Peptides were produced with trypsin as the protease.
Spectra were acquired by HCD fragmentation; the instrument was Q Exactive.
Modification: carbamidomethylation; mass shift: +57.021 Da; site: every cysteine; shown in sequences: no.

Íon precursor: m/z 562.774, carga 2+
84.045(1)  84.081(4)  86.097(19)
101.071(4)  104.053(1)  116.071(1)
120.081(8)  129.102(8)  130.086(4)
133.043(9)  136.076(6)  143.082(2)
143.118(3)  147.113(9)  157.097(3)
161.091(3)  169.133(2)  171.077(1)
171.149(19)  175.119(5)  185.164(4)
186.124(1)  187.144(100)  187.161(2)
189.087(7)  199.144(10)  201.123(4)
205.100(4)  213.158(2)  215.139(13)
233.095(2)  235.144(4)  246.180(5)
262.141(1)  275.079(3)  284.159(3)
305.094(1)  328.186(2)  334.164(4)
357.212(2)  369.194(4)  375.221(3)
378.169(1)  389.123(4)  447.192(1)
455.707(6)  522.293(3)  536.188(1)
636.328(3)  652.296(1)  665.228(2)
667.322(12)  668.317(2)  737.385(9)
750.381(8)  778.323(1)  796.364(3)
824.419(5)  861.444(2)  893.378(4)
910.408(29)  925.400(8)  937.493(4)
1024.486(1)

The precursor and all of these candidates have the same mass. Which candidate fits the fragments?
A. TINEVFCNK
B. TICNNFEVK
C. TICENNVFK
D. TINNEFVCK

The answer is TICNNFEVK, option B. Count the b and y ions that match: 7 for A, 9 for B, 5 for C and 5 for D.

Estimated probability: 99%
What each peak is: imm(E-18) (84.045); imm(K-17) (84.081); imm(L/I) (86.097); imm(F) (120.081); y1-18 (129.102); y1-17 (130.086); imm(C(cam)) (133.043); y1 (147.113); a2 (187.144); b2 (215.139); y2 (246.180); internal-CN (275.079); y3-18 (357.212); y3 (375.221); internal-CNN (389.123); y7-17^2 (447.192); y7^2 (455.707); y4 (522.293); y5 (636.328); y6 (750.381); y7-17 (893.378); y7 (910.408)